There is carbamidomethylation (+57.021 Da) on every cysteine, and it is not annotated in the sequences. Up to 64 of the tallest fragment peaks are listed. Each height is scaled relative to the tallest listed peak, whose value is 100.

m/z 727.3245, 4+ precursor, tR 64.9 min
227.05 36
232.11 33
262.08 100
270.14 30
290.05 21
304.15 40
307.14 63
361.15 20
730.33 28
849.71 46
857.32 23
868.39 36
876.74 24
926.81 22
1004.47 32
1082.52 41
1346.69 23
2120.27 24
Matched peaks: y2 +CK = 307.14, y7 = 868.39, y9 +TL = 1082.52, b2 +TC = 262.08, b3 +V = 361.15
Peptide call: TCVADESHAGCEK[Acetyl]SLHTLFGDELCK
Estimated confidence: uncertain
Measured neutral mass: 2905.269 Da

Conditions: The sample originates from Homo sapiens. Proteolysis was carried out with trypsin. The instrument used was Q Exactive HF.